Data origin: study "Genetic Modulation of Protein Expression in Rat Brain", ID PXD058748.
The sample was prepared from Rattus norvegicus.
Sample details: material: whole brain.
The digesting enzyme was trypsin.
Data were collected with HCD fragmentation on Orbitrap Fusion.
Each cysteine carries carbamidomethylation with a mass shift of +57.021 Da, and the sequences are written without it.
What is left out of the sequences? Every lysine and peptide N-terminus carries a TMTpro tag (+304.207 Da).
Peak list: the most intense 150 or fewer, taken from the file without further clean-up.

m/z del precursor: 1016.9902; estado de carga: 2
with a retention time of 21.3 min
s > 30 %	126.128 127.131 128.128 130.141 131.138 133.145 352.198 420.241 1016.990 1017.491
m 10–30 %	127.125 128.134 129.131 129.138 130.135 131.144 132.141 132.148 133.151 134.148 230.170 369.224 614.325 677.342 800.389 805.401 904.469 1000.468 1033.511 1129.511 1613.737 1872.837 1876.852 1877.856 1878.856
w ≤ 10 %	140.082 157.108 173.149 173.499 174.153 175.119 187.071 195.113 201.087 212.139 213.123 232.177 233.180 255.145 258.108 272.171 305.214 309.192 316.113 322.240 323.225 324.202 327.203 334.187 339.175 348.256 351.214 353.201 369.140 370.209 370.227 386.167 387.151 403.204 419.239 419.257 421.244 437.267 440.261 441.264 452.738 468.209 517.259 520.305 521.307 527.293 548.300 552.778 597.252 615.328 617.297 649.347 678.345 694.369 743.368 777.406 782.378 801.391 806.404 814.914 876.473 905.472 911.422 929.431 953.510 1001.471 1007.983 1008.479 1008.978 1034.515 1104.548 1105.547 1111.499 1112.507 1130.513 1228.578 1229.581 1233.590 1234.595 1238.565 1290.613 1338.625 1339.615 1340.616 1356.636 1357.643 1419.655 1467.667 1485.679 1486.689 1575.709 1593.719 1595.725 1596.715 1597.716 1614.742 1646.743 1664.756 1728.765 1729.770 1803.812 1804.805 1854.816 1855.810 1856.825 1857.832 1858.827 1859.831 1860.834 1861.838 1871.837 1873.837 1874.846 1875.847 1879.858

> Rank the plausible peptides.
{"DQEQVEAEGESSAPPR": "99%"}

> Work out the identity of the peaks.
parent(2+) at 1016.99; parent(2+) iso1 at 1017.49; b1 at 420.24; y3-17 at 352.20; reporter ion at 133.15; reporter ion at 127.13; reporter ion at 131.14; reporter ion at 130.14; reporter ion at 128.13; reporter ion at 126.13; reporter ion at 128.13; reporter ion at 129.13; y3 at 369.22; reporter ion at 129.14; reporter ion at 132.15; reporter ion at 131.14; reporter ion at 127.13; y8 at 800.39; reporter ion at 133.15; reporter ion at 132.14; reporter ion at 130.14; b4 at 805.40; y6 at 614.33; y10 at 1000.47; reporter ion at 134.15; b3 at 677.34; b5 at 904.47; y11 at 1129.51; y15 at 1613.74; b6 at 1033.51; y4 at 440.26; y13 at 1356.64; b2 at 548.30; y2-17 at 255.15; y12 at 1228.58; y1 at 175.12; parent-18(2+) at 1007.98; tag ion at 305.21; parent-18(2+) iso1 at 1008.48; a2 at 520.31; y15 iso1 at 1614.74; y15-17 at 1596.72; b7 at 1104.55; b8 at 1233.59; y14 at 1485.68; y9 at 929.43; y5 at 527.29; y2 at 272.17; y8 iso1 at 801.39; y13-17 at 1339.62; parent-18(2+) iso2 at 1008.98; a3 at 649.35; a4 at 777.41; y10 iso1 at 1001.47; y11 iso1 at 1130.51; y12 iso1 at 1229.58; y6 iso1 at 615.33; y3-18 at 351.21; b6 iso1 at 1034.52; internal QE at 258.11; a5 at 876.47; y3-17 iso1 at 353.20; b10 at 1419.66; y13-18 at 1338.63; y15-18 at 1595.73; b4 iso1 at 806.40; y15-17 iso1 at 1597.72; y11-18 at 1111.50; y7 at 743.37; y13 iso1 at 1357.64; b12-18 at 1575.71; b13 at 1664.76; y14 iso1 at 1486.69; b12 at 1593.72; b3 iso1 at 678.35; internal EG at 187.07; b8 iso1 at 1234.60; b5 iso1 at 905.47; internal EA at 201.09; y8-18 at 782.38; b1 iso1 at 421.24; y11-18 iso1 at 1112.51; internal QEQ at 386.17; b7 iso1 at 1105.55; b13-18 at 1646.74; y1-18 at 157.11; y9-18 at 911.42; internal PP at 195.11; y3 iso1 at 370.23; y4 iso1 at 441.26; y13-17 iso1 at 1340.62; a2 iso1 at 521.31; internal EGE at 316.11; b9 at 1290.61; internal EAEG at 387.15; y14-18 at 1467.67

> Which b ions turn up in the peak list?
b1, b2, b3, b4, b5, b6, b7, b8, b9, b10, b12 and b13.

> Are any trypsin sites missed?
None present.